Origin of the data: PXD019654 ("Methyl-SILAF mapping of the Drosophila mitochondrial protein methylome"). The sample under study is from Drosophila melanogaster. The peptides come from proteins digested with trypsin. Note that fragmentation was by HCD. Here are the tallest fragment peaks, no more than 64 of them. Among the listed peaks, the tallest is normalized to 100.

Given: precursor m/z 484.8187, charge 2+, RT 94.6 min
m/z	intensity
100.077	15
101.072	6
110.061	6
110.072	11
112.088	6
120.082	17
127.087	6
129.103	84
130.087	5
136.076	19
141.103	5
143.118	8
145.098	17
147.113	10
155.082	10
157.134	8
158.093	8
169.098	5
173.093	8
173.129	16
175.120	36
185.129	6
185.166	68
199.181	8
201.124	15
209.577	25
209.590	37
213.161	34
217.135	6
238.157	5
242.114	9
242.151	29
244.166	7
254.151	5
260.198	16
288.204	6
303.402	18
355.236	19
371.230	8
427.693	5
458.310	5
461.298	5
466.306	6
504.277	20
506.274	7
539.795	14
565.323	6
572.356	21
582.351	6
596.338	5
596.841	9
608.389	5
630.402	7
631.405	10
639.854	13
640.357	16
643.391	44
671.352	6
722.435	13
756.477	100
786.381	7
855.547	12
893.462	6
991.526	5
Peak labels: 175.120 [y1 +R]; 288.204 [y2 +L]; 458.310 [y4 +AV]; 572.356 [y5 +N]; 643.391 [y6 +A]; 756.477 [y7 +I]; 855.547 [y8 +V]; 213.161 [b2 +IV]; 158.093 [y1-17]; 185.166 [a2]; 112.088 [immonium R-17]
Best hit: IVIANAVLR
Estimated confidence: 0.99
Not ruled out: none
Elemental formula: C44H81N13O11 | Precursor mass error: +5.2 ppm | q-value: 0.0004 | Observed mass: 967.623 Da | Order not fixed by the main ion series: A6-V7